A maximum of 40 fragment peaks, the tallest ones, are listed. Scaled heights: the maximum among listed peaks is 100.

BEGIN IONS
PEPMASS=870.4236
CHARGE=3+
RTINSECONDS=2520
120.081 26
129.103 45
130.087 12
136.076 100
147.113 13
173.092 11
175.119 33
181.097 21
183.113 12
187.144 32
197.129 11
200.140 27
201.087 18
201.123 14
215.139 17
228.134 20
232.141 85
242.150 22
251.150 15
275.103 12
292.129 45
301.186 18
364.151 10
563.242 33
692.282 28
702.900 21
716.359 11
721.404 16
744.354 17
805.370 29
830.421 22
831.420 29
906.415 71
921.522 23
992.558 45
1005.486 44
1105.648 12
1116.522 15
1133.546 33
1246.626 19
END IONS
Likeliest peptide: TLDREEKAEYQLQVTLESEDGR (high, 90%)
Chemical formula: C109H177N31O43; Monoisotopic mass: 2608.2617 Da; Precursor error: -4.9 ppm; Intensity explained: 70%; Observed mass: 2608.249 Da; Stretches of unproven order: T1-L2, D3-E6, K7-Q11, S18-D20
What each peak is:
136.076: imm Y
173.092: internal AE-CO
175.119: y1
183.113: internal VT-H2O
187.144: a2
197.129: b2-H2O
200.140: internal KA
201.087: internal AE
201.123: internal VT
215.139: b2
228.134: internal QV
232.141: y2
242.150: internal QL
292.129: internal YQ
364.151: internal AEY
563.242: y5
692.282: y6
716.359: a6
744.354: b6
805.370: y7
906.415: y8
1005.486: y9
1116.522: y10-NH3
1133.546: y10
1246.626: y11

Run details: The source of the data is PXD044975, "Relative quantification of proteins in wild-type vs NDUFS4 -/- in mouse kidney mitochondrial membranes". Species of origin: Mus musculus. The study examines how loss of complex I subunit NDUFS4, in a mouse model of Leigh syndrome, affects complex I structure, assembly and function. This dataset gives label-free relative quantification of proteins in kidney mitochondrial membranes from wild-type and ndufs4 knockout littermates, with repeated injections of one sample per genotype. Recorded for this sample: material: kidney mitochondrial membranes; genotype: wild type; health: healthy; time: age 4-5 weeks. Digestion enzyme: trypsin. Spectra from Q Exactive HF, fragmentation method HCD.